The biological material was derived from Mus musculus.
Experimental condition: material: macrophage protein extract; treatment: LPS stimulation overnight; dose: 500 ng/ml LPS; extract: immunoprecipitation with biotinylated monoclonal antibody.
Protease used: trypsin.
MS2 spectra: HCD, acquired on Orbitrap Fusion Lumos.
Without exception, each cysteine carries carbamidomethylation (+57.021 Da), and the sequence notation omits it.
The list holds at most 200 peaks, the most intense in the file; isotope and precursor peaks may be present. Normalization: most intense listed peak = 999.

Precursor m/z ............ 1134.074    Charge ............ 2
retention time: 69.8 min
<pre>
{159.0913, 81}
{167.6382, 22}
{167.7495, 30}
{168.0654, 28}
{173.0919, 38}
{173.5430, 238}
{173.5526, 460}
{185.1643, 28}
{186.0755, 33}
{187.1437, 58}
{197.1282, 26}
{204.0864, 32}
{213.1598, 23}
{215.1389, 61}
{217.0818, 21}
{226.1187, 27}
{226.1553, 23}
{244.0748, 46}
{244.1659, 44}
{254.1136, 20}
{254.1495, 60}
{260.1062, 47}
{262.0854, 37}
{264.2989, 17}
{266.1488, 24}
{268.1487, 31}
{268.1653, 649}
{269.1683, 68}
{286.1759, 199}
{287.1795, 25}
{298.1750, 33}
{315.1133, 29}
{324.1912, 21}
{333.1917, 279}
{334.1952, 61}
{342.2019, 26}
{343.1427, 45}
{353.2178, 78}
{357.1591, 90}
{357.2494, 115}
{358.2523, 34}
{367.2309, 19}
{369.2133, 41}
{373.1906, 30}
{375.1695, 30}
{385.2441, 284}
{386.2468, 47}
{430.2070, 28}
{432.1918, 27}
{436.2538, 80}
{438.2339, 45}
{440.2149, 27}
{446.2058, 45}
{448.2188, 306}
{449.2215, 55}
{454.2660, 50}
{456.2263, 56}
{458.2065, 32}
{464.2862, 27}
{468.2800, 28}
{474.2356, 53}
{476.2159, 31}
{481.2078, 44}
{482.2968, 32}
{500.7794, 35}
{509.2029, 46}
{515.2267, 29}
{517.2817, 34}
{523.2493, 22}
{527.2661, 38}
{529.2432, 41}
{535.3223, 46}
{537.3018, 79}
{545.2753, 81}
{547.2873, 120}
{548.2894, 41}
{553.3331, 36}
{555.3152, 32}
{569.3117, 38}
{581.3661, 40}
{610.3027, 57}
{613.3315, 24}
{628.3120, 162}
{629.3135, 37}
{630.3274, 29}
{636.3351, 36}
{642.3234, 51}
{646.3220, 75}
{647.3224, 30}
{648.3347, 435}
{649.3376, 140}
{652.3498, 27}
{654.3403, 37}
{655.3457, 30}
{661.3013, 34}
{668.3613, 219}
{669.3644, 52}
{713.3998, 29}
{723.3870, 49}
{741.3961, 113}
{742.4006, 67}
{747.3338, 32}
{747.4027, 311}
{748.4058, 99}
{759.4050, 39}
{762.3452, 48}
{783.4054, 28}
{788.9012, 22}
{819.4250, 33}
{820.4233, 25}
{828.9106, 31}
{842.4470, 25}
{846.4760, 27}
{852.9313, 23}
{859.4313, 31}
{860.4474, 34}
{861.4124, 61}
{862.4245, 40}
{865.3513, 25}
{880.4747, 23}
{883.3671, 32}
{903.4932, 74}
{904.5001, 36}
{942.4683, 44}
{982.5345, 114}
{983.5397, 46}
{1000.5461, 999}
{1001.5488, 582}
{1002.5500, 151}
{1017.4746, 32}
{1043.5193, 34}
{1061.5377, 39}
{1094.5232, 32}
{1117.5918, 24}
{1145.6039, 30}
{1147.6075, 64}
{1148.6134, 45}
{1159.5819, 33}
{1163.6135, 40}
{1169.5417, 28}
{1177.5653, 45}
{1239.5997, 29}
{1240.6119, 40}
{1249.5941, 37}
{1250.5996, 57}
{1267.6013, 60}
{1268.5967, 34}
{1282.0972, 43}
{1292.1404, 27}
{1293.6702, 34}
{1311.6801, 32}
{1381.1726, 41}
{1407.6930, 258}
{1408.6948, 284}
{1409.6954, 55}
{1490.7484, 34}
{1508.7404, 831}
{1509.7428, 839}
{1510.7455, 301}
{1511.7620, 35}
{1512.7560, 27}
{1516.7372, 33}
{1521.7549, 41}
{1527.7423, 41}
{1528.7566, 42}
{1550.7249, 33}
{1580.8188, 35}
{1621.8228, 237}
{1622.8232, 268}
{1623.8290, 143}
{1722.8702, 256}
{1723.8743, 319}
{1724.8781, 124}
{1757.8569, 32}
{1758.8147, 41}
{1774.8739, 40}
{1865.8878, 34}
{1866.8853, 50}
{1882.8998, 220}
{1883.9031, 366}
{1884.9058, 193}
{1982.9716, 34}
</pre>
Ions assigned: 333.1917 y2 +WK, 448.2188 y3 +D, 547.2873 y4 +V, 648.3347 y5 +T, 747.4027 y6 +V, 846.4760 y7 +V, 903.4932 y8 +G, 1000.5461 y9 +P, 1163.6135 y10 +Y, 1407.6930 y12 +D(-18.01)F, 1508.7404 y13 +T, 1621.8228 y14 +I, 1722.8702 y15 +T, 1882.8998 y16 +C, 173.0919 b2 +AT, 286.1759 b3 +L, 385.2441 b4 +V, 545.2753 b5 +C, 646.3220 b6 +T, 759.4050 b7 +I, 860.4474 b8 +T, 1267.6013 b11 +D(-18.01)FY, 430.2070 y3-H2O, 630.3274 y5-H2O, 982.5345 y9-H2O, 1145.6039 y10-H2O, 852.9313 y15-H2O²⁺, 1865.8878 y16-NH3, 268.1653 b3-H2O, 367.2309 b4-H2O, 527.2661 b5-H2O, 628.3120 b6-H2O, 741.3961 b7-H2O, 842.4470 b8-H2O, 1249.5941 b11-H2O, 357.2494 a4, 517.2817 a5, 1239.5997 a11, 185.1643 internal LV-CO, 187.1437 internal TL-CO, 197.1282 internal TL-H2O, 213.1598 internal LV, 215.1389 internal TL, 244.0748 internal CT-H2O, 254.1495 internal PGV, 260.1062 internal VC, 262.0854 internal CT, 353.2178 internal PGVV, 357.1591 internal CTI-H2O, 373.1906 internal LVC, 375.1695 internal CTI, 454.2660 internal PGVVT, 474.2356 internal TLVC, 476.2159 internal CTIT, 509.2029 internal TD(-18.01)FY, 553.3331 internal PGVVTV, 159.0913 imm. W, 269.1683 b3-H2O iso1, 287.1795 b3 iso1, 334.1952 y2 iso1, 358.2523 a4 iso1, 386.2468 b4 iso1, 449.2215 y3 iso1, 548.2894 y4 iso1, 629.3135 b6-H2O iso1, 647.3224 b6 iso1, 649.3376 y5 iso1, 742.4006 b7-H2O iso1, 748.4058 y6 iso1, 904.5001 y8 iso1, 983.5397 y9-H2O iso1, 1001.5488 y9 iso1, 1002.5500 y9 iso2, 1240.6119 a11 iso1, 1250.5996 b11-H2O iso1, 1268.5967 b11 iso1, 1408.6948 y12 iso1, 1409.6954 y12 iso2, 1509.7428 y13 iso1, 1510.7455 y13 iso2, 1622.8232 y14 iso1, 1623.8290 y14 iso2, 1723.8743 y15 iso1, 1724.8781 y15 iso2, 1866.8853 y16-NH3 iso1, 1883.9031 y16 iso1, 1884.9058 y16 iso2
Assignment: ATLVCTITD(-18.01)FYPGVVTVDWK (0.90)
PTMs: dehydration on D9; Monoisotopic mass: 2266.1344 Da; Bonds covered: 16 of 19; Order not shown by the fragments: A1-T2, D9-F10, W19-K20